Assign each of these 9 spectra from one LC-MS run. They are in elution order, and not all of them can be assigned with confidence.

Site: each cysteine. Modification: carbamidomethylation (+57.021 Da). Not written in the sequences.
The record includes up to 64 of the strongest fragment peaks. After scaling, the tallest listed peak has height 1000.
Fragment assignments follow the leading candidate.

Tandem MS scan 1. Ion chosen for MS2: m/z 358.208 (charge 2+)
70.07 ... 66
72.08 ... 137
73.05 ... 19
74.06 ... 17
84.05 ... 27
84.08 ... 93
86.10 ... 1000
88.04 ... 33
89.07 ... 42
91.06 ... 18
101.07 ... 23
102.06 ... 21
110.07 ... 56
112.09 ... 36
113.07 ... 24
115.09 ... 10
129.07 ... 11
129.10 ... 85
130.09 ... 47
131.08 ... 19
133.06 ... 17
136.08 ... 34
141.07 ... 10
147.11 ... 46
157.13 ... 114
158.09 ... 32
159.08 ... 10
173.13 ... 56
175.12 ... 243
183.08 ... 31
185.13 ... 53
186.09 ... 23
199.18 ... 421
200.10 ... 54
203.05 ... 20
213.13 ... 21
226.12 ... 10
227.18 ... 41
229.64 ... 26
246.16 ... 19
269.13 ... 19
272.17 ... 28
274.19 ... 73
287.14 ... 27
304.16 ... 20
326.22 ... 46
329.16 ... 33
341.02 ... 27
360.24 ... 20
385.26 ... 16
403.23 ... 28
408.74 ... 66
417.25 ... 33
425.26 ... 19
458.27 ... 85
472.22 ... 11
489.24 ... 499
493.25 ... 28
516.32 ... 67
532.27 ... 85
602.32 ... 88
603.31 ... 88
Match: unidentified
Neutral mass: 714.401 Da

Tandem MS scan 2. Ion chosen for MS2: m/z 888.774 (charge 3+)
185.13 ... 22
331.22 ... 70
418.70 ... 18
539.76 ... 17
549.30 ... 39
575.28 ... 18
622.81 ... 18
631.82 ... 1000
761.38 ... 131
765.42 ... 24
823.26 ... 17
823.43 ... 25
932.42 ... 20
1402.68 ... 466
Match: none found
Neutral mass: 2663.300 Da

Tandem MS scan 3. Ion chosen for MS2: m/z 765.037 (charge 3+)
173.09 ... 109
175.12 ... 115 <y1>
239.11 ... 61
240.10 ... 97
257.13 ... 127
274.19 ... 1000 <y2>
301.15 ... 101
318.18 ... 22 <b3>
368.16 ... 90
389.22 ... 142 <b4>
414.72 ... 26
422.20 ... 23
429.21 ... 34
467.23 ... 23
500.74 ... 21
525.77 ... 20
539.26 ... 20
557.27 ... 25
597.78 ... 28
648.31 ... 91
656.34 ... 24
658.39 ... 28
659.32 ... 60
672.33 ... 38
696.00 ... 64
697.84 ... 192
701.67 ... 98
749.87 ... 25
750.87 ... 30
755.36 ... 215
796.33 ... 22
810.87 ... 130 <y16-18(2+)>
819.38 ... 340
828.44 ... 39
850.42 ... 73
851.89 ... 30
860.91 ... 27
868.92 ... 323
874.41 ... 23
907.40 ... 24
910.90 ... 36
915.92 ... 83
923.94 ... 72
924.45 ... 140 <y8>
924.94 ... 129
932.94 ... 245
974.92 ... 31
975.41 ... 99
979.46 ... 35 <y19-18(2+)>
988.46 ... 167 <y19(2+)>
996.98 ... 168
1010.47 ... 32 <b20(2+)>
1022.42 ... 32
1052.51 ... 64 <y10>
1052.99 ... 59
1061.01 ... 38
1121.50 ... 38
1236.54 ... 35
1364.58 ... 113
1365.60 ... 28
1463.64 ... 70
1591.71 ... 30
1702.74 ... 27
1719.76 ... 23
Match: FGLAEHTGDEALGAAAM[Oxidation]VDFVR
Confidence: 0.25
Neutral mass: 2292.089 Da

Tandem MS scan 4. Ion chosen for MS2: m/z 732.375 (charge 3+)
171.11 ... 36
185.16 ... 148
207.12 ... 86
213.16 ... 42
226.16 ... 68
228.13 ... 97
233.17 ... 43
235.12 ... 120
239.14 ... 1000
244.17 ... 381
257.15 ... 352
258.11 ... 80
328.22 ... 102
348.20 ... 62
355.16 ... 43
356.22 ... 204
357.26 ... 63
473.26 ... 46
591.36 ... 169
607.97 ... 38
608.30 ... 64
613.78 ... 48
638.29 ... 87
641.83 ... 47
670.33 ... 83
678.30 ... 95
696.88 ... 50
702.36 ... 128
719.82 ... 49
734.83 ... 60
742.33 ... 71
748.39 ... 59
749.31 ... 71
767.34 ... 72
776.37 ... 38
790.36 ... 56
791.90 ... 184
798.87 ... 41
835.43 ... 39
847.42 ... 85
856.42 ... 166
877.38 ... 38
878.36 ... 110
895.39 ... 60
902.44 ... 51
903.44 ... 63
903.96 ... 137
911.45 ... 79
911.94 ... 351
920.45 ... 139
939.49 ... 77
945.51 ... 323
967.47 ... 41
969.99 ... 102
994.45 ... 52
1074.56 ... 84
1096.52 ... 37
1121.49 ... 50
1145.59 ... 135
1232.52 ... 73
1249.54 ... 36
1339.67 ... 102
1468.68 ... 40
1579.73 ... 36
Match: unidentified
Neutral mass: 2194.103 Da

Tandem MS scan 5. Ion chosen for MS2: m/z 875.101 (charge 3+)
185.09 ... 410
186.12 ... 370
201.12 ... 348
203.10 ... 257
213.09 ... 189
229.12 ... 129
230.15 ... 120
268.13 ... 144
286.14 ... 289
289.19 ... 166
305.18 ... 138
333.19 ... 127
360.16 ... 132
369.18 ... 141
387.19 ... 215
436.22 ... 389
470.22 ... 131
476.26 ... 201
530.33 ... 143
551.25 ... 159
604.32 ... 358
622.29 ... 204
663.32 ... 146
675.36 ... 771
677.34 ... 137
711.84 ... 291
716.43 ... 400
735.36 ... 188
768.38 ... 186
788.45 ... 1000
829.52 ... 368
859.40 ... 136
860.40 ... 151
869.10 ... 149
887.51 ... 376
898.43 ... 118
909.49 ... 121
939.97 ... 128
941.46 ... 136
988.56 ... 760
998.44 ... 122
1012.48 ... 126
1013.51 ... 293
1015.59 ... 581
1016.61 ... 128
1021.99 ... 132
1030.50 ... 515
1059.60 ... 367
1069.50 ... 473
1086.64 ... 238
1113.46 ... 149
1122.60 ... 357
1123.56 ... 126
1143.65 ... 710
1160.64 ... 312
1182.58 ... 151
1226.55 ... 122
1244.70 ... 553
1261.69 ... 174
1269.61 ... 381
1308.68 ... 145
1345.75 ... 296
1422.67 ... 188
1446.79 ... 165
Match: not identified
Neutral mass: 2622.281 Da

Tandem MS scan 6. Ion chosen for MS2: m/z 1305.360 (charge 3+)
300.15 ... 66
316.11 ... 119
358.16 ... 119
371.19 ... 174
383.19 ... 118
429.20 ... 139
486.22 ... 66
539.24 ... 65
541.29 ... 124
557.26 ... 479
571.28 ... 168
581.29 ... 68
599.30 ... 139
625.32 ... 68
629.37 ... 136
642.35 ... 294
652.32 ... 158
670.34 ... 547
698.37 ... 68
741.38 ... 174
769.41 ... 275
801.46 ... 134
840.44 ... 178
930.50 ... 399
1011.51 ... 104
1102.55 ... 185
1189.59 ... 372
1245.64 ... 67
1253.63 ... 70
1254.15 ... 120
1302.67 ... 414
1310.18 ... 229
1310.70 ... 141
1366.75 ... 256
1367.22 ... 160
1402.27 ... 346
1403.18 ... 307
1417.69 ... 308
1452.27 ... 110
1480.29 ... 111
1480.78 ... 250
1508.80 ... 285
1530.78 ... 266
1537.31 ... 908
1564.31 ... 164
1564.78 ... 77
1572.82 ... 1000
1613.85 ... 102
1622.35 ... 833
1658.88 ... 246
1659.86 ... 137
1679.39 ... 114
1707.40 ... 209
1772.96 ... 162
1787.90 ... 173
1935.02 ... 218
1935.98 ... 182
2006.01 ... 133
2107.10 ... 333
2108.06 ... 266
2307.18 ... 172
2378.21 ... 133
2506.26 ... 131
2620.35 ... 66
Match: unidentified
Neutral mass: 3913.058 Da

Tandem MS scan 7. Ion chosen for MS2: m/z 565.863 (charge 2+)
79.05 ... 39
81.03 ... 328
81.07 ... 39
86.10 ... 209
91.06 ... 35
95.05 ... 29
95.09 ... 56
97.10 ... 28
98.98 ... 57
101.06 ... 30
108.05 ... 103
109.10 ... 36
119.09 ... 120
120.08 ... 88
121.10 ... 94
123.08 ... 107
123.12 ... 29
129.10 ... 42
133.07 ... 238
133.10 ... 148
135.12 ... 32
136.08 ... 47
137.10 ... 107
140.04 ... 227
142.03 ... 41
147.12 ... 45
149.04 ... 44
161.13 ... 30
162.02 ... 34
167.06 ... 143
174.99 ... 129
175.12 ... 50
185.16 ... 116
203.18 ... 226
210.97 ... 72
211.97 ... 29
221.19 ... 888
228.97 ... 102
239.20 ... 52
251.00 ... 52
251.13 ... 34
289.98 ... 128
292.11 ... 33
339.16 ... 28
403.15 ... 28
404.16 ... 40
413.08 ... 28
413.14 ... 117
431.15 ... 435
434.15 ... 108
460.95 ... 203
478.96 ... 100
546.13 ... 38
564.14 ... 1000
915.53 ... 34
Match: not identified
Neutral mass: 1129.711 Da

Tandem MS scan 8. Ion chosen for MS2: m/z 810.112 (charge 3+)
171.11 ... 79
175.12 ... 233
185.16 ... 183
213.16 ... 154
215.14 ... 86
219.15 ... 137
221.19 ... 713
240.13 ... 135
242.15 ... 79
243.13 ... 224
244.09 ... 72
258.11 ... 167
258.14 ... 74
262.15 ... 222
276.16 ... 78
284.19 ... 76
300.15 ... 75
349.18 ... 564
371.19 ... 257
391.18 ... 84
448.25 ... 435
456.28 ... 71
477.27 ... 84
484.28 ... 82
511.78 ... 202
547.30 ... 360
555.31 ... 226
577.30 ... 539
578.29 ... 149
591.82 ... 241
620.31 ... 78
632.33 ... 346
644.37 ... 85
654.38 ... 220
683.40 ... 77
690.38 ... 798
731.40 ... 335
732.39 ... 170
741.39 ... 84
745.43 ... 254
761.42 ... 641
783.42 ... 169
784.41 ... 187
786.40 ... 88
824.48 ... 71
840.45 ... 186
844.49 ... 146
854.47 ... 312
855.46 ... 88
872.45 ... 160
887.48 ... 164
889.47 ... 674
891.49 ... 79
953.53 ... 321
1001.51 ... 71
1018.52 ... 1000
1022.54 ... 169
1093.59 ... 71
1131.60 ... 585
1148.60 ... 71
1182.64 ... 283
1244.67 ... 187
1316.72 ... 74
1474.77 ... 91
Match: no peptide assigned
Neutral mass: 2427.314 Da
Some peaks fit a peptide that may have been co-isolated: LGIEAAVEAVSAALLEQAIEVSSR (3+, m/z 809.44): 171.11 = b2, 175.12 = y1, 262.15 = y2, 284.19 = b3, 349.18 = y3, 448.25 = y4, 484.28 = b5, 555.31 = b6, 577.30 = y5, 654.38 = b7, 690.38 = y6, 761.42 = y7, 783.42 = b8, 889.47 = y8, 953.53 = b10, 1018.52 = y9, 1131.60 = y10, 1182.64 = b13

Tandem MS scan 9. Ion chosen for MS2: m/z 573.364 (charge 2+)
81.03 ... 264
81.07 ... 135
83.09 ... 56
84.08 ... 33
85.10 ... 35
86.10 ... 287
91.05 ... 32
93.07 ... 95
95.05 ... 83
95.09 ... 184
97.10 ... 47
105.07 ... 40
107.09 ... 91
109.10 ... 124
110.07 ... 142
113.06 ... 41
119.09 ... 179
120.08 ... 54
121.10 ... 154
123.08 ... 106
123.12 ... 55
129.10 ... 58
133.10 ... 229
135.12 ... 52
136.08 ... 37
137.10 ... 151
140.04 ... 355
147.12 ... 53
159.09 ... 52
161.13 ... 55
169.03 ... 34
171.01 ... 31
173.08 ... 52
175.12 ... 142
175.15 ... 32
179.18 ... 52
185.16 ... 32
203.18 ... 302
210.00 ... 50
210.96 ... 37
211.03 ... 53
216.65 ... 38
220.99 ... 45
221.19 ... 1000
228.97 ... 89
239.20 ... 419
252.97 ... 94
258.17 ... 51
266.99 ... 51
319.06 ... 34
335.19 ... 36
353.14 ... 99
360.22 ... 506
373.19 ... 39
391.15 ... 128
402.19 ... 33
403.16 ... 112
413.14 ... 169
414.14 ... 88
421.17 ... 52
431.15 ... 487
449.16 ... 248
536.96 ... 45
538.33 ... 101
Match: unassigned
Neutral mass: 1144.713 Da

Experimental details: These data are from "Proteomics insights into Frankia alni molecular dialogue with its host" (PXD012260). Sample from Frankia alni ACN14a. Recorded for this sample: strain: ACN14a. Enzyme used for proteolysis: trypsin. Instrument used: Q Exactive.